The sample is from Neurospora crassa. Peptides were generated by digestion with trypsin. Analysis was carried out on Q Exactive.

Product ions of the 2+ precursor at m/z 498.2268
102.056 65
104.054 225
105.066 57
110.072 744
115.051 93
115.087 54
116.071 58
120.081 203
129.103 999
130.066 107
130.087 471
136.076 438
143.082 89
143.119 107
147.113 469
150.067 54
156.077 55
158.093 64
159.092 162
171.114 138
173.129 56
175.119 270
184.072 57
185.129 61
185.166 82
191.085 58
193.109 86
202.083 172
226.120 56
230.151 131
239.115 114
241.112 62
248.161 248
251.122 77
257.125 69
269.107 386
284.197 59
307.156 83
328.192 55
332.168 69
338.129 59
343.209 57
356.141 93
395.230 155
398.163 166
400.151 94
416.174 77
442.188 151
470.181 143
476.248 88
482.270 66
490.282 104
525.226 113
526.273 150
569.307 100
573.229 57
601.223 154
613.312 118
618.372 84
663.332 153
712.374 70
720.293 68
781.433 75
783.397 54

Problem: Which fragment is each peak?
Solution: 147.113 y1 | 248.161 y2 | 395.230 y3 | 526.273 y4 | 663.332 y5 | 332.168 y5²⁺ | 115.051 b2 | 202.083 b3 | 470.181 b5 | 601.223 b6 | 129.103 y1-H2O | 130.087 y1-NH3 | 230.151 y2-H2O | 184.072 b3-H2O | 442.188 a5 | 573.229 a6 | 338.129 internal SMH-H2O | 356.141 internal SMH | 400.151 internal MHM | 416.174 internal HMF | 104.054 M immonium | 110.072 H immonium | 120.081 F immonium

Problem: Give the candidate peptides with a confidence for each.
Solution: GGSMHMFTK
How sure: 0.99

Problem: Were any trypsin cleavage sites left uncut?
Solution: No site was missed.

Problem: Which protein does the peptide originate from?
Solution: Pyruvate dehydrogenase E1 component subunit alpha (ace-2, Q7RYJ2), residues 174 to 182.